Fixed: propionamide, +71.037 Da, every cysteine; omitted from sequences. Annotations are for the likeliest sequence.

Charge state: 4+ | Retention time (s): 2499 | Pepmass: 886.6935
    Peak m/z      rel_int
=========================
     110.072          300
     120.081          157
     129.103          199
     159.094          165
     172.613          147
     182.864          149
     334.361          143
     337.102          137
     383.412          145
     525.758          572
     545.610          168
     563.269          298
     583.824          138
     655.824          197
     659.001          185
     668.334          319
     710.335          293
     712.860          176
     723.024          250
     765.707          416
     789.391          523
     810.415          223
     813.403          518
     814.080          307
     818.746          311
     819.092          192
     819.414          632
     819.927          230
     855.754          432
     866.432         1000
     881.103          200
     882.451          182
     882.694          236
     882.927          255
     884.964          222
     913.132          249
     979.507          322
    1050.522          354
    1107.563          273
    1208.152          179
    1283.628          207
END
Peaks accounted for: {"110.072": "imm. H", "120.081": "imm. F", "159.094": "imm. W", "525.758": "b9^2", "563.269": "y5", "655.824": "b11^2", "668.334": "b17^3", "710.335": "y6", "765.707": "b19^3", "789.391": "b20^3", "810.415": "b14-H2O^2", "819.414": "b14^2", "855.754": "b22^3", "866.432": "y8", "979.507": "y9", "1050.522": "b9", "1107.563": "y10"}
Call: LGVRGDWEHPYLTLMPHYEAAQIGVFGEMAR (90%)
Modified residues: none; Calculated monoisotopic mass: 3542.7228 Da; Error: +6.2 ppm; Bonds covered: 11 of 30; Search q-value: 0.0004; Protein: Isoleucine--tRNA ligase (ileS, A0A1M6CHS0); Observed mass: 3542.745 Da; Residues whose order the peaks leave open: L1-H9, P10-Y11, L12-L14, M15-H17, Y18-E19, G24-V25, G27-R31

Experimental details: The sample originates from Desulfofundulus sp. TPOSR. Sample conditions: strain: TPOSR (DSM 110707); genome: GCF_011393055.1; material: cells; treatment: lactate (20 mM) as electron donor; time: mid-exponential phase. Digestion of the proteins employed trypsin. These are HCD spectra acquired on Orbitrap Exploris 480.